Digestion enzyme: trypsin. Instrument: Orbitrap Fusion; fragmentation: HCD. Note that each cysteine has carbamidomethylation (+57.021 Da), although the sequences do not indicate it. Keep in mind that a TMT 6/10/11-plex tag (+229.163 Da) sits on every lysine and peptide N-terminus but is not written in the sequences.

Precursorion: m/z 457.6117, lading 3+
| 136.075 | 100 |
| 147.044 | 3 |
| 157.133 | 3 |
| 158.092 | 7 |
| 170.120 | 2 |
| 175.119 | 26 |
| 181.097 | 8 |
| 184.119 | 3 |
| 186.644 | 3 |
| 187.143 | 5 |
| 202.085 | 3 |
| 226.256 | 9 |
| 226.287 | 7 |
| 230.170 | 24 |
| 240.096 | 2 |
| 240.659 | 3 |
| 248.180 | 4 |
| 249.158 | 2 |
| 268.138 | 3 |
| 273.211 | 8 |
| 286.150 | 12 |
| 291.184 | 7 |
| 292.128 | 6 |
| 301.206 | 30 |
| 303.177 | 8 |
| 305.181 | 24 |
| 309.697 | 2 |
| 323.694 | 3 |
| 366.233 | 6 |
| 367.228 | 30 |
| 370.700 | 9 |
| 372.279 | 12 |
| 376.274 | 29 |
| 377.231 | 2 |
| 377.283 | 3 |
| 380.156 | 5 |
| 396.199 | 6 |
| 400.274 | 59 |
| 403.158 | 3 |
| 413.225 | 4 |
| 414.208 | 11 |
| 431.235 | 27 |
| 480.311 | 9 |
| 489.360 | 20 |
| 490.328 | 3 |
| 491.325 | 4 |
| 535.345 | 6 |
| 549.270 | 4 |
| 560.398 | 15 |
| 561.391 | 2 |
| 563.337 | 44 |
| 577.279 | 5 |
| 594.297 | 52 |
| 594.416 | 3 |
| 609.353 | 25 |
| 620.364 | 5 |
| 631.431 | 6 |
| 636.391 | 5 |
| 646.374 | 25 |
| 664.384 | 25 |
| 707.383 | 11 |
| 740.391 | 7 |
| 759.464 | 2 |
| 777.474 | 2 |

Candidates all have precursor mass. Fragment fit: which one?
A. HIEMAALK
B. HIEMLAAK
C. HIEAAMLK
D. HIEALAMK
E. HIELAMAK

Pick A, HIEMAALK.

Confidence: 99%
Peaks accounted for:
* 184.119 = b1++
* 230.170 = whole tag
* 240.659 = b2++
* 305.181 = b3++
* 367.228 = b1
* 370.700 = b4++
* 376.274 = y1
* 480.311 = b2
* 489.360 = y2
* 560.398 = y3
* 609.353 = b3
* 631.431 = y4
* 740.391 = b4